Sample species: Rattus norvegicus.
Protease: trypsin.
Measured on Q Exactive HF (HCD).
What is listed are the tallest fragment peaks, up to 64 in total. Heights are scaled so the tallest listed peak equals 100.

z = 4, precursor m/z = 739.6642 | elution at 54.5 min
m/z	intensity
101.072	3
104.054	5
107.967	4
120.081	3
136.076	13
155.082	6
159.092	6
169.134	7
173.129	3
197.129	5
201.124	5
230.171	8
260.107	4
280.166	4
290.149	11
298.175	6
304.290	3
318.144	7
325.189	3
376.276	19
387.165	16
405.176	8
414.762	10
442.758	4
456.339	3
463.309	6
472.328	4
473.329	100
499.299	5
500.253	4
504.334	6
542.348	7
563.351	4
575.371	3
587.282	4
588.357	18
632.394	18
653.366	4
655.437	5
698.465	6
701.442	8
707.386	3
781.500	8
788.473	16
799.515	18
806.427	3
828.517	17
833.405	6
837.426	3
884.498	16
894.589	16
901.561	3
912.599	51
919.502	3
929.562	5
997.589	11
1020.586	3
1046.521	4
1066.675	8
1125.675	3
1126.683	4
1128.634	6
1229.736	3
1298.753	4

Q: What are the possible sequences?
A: [TMT6plex]-QAIINDLMQLTADSSPVTPVGAQK[TMT6plex]
Match probability: 99%

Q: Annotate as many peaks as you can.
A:
- y1+, 376.276
- y4+, 632.394
- y6+, 828.517
- b6+, 884.498
- b7+, 997.589
- y6++, 414.762
- cleaved tag, 230.171
- b3+, 542.348
- y2+, 504.334
- b8+, 1128.634
- internal-PVT, 298.175
- b4+, 655.437
- imm M, 104.054
- y7+, 929.562
- y9+ isotope, 1126.683
- internal-PVT-H2O, 280.166
- y9++, 563.351
- y3+, 575.371
- y9+, 1125.675
- imm Q, 101.072
- internal-PVGA, 325.189
Probable second peptide in the scan: [TMT6plex]-LLLETLPGYSLSLDPK[TMT6plex], charge 3, m/z 739.78; its peaks: b2+ 456.339, y2+ 473.329, y3+ 588.357, b4+ 698.465, y4+ 701.442, y5+ 788.473, b5+ 799.515, y6+ 901.561, b6+ 912.599, b8+ 1066.675, b9+ 1229.736